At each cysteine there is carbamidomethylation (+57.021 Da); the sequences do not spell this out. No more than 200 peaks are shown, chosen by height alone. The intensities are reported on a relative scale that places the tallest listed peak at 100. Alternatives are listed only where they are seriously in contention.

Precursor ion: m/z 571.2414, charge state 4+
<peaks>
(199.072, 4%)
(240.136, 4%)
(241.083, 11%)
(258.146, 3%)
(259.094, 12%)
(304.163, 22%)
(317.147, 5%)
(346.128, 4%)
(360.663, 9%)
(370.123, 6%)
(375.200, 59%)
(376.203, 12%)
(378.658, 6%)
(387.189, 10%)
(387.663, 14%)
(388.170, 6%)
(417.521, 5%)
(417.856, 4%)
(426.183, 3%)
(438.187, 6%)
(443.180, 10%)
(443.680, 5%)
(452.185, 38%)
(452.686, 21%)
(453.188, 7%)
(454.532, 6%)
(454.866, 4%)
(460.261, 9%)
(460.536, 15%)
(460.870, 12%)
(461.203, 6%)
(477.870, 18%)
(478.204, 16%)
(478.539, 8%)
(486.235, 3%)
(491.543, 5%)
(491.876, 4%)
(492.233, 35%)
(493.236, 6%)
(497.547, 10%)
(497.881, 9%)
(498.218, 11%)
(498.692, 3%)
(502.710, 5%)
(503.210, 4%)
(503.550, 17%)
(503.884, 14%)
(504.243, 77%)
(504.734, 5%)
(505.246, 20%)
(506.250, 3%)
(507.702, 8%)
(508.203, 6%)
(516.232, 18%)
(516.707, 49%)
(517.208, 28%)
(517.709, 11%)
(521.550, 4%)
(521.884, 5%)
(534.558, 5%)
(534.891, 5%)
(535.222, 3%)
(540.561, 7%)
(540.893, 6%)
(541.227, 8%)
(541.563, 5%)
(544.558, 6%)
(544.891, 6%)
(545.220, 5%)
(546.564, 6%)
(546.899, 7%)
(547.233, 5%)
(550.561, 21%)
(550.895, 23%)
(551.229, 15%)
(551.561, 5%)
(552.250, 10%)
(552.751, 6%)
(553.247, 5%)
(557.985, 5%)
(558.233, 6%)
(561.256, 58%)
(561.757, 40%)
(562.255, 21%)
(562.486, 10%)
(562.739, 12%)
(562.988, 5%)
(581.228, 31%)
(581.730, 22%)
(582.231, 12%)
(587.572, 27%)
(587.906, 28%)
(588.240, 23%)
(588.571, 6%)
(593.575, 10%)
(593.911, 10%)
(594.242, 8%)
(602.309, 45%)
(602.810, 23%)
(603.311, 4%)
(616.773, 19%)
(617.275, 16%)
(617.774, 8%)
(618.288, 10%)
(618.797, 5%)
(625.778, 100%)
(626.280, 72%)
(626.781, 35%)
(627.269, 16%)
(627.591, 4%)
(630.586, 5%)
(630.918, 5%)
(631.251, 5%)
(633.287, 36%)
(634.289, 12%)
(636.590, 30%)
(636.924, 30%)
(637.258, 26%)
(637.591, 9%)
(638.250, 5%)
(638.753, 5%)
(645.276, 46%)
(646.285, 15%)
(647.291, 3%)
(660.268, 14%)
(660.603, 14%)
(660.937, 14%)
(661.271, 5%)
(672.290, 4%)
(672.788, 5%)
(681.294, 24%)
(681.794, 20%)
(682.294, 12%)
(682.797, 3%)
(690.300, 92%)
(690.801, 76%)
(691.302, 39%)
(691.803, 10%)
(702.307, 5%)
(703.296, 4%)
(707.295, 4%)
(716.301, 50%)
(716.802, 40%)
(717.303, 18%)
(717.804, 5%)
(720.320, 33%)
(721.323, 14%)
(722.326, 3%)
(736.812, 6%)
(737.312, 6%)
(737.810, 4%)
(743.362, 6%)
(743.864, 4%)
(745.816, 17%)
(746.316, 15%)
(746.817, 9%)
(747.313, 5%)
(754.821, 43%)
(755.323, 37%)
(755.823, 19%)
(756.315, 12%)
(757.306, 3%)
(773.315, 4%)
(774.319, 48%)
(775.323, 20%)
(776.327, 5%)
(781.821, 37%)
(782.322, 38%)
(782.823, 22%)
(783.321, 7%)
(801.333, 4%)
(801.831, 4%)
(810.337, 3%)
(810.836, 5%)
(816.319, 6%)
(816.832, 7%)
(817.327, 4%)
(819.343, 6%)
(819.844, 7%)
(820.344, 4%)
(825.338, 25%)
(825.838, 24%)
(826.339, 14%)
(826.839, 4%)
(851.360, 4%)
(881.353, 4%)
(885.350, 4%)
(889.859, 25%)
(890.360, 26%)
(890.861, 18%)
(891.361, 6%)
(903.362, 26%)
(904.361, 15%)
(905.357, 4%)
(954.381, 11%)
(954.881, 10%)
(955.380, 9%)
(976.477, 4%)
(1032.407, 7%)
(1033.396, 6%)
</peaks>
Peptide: KEEEEEEEENRMSEEAER (prob. 99%)
Elemental formula: C88H140N26O43S
Theoretical neutral mass: 2280.9288 Da
Mass error: +3.4 ppm
Explained intensity: 84%
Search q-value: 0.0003
Neutral mass: 2280.936 Da
Order not fixed by the main ion series: K1-E2, E17-R18
Peak identities:
625.778 → y10 2+
690.300 → y11 2+
504.243 → y4
690.801 → y11 2+ isotope
626.280 → y10 2+ isotope
375.200 → y3
561.256 → y9 2+
716.301 → b11 2+
516.707 → b8 2+
774.319 → b6
645.276 → b5
754.821 → y12 2+
561.757 → y9 2+ isotope
716.802 → b11 2+ isotope
691.302 → y11 2+ 2nd isotope
782.322 → b12 2+ isotope
452.185 → b7 2+
781.821 → b12 2+
755.323 → y12 2+ isotope
633.287 → y5
626.781 → y10 2+ 2nd isotope
720.320 → y6
581.228 → b9 2+
636.924 → b15 3+ isotope
636.590 → b15 3+
517.208 → b8 2+ isotope
903.362 → b7
637.258 → b15 3+ 2nd isotope
890.360 → b14 2+ isotope
889.859 → b14 2+
825.338 → b13 2+
825.838 → b13 2+ isotope
681.294 → y11-H2O 2+
550.895 → b13 3+ isotope
304.163 → y2
782.823 → b12 2+ 2nd isotope
581.730 → b9 2+ isotope
452.686 → b7 2+ isotope
562.255 → y9 2+ 2nd isotope
550.561 → b13 3+
681.794 → y11-H2O 2+ isotope
775.323 → b6 isotope
505.246 → y4 isotope
755.823 → y12 2+ 2nd isotope
616.773 → y10-H2O 2+
717.303 → b11 2+ 2nd isotope
890.861 → b14 2+ 2nd isotope
477.870 → b11 3+
516.232 → b4
745.816 → y12-H2O 2+
503.550 → y12 3+
478.204 → b11 3+ isotope
627.269 → b5-H2O
617.275 → y10-H2O 2+ isotope
551.229 → b13 3+ 2nd isotope
746.316 → y12-H2O 2+ isotope
460.536 → y11 3+
904.361 → b7 isotope
646.285 → b5 isotope
826.339 → b13 2+ 2nd isotope
660.603 → b16 3+ isotope
387.663 → b6 2+
721.323 → y6 isotope
503.884 → y12 3+ isotope
660.937 → b16 3+ 2nd isotope
660.268 → b16 3+
259.094 → internal EE
460.870 → y11 3+ isotope
756.315 → b6-H2O
582.231 → b9 2+ 2nd isotope
682.294 → y11-H2O 2+ 2nd isotope
376.203 → y3 isotope
634.289 → y5 isotope
241.083 → internal EE-H2O
954.381 → b15 2+
498.218 → b4-H2O
517.709 → b8 2+ 2nd isotope
387.189 → b3
593.575 → b14 3+
593.911 → b14 3+ isotope
691.803 → y11 2+ 3rd isotope
954.881 → b15 2+ isotope
552.250 → y9-H2O 2+
443.180 → b7-H2O 2+
360.663 → y6 2+
637.591 → b15 3+ 3rd isotope
955.380 → b15 2+ 2nd isotope
746.817 → y12-H2O 2+ 2nd isotope
617.774 → y10-H2O 2+ 2nd isotope
507.702 → b8-H2O 2+
478.539 → b11 3+ 2nd isotope
594.242 → b14 3+ 2nd isotope
453.188 → b7 2+ 2nd isotope
783.321 → b12 2+ 3rd isotope
819.844 → y13 2+ isotope
1032.407 → b8
546.899 → y13 3+ isotope
546.564 → y13 3+
461.203 → y11 3+ 2nd isotope
819.343 → y13 2+
891.361 → b14 2+ 3rd isotope
552.751 → y9-H2O 2+ isotope
508.203 → b8-H2O 2+ isotope
378.658 → b6-H2O 2+
638.250 → b10 2+
776.327 → b6 2nd isotope
317.147 → y5 2+
717.804 → b11 2+ 3rd isotope
521.884 → b12 3+ isotope
702.307 → y6-H2O
417.521 → y10 3+
638.753 → b10 2+ isotope
547.233 → y13 3+ 2nd isotope
443.680 → b7-H2O 2+ isotope
661.271 → b16 3+ 3rd isotope
810.836 → y13-NH3 2+
747.313 → y12-H2O 2+ 3rd isotope
551.561 → b13 3+ 3rd isotope
346.128 → internal SEE
885.350 → b7-H2O
905.357 → b7 2nd isotope
851.360 → y7
826.839 → b13 2+ 3rd isotope
773.315 → b12-NH3 2+
820.344 → y13 2+ 2nd isotope
417.856 → y10 3+ isotope
521.550 → b12 3+
240.136 → b2-H2O
703.296 → y6-NH3
707.295 → b11-H2O 2+
881.353 → b14-NH3 2+
426.183 → y7 2+
486.235 → y4-H2O
258.146 → b2
722.326 → y6 2nd isotope
506.250 → y4 2nd isotope
647.291 → b5 2nd isotope
682.797 → y11-H2O 2+ 3rd isotope
810.337 → y13-H2O 2+

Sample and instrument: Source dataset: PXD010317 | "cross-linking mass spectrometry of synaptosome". Derived from Mus musculus. Sample details: run type: fraction series; strain: C57BL/6; material: cerebellum; extract: synaptosome fraction; treatment: DSSO cross-linking; fraction: SCX fraction 19. Digestion of the proteins employed trypsin. Precursors were fragmented using CID; instrument: LTQ Orbitrap Elite.